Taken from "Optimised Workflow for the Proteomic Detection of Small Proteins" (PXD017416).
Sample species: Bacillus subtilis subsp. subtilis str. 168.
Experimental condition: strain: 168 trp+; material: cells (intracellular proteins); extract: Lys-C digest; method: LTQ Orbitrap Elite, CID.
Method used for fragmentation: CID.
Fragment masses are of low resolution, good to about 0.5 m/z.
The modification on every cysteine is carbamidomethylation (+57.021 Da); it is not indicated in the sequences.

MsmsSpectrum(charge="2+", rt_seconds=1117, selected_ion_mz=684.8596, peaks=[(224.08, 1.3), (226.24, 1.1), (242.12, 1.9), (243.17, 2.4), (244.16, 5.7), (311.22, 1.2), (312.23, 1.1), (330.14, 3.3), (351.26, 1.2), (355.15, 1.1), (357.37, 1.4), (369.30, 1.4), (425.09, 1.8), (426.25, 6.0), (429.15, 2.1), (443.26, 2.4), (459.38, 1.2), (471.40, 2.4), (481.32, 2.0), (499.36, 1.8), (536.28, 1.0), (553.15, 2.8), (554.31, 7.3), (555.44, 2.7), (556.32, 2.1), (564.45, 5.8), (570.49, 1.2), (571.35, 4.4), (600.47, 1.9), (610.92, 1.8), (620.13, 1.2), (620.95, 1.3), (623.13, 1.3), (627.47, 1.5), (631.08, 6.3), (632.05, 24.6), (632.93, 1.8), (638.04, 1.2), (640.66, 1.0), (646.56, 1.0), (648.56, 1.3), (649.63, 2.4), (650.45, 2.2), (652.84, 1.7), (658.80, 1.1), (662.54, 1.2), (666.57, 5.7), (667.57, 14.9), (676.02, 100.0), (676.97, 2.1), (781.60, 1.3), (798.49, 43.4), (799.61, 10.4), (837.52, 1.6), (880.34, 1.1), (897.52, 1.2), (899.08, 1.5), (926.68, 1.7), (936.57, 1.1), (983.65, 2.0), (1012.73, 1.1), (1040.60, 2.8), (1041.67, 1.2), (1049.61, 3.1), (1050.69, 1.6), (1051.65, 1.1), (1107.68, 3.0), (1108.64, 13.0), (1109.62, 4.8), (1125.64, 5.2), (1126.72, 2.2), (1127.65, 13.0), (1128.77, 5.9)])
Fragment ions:
  676.02 precursor-H2O++
  798.49 y7
  1108.64 b11-NH3
  1127.65 y11
  799.61 y7 isotope
  554.31 b6-NH3
  426.25 b5-NH3
  1128.77 y11 isotope
  564.45 y11++
  244.16 y2
  1125.64 b11
  571.35 b6
  1107.68 b11-H2O
  1040.60 y10
  555.44 b6-NH3 isotope
  443.26 b5
  471.40 y4
  1126.72 b11 isotope
  983.65 y9
  1041.67 y10 isotope
First choice: QISGGQPTENIPK - firm
Modified residues: none
Formula: C58H97N17O21
Monoisotopic mass: 1367.7045 Da
Error: +0.1 ppm
Intensity explained: 64%
From protein: Uncharacterized oxidoreductase YhxD (yhxD, P40398)
Species: Bacillus subtilis
Observed mass: 1367.705 Da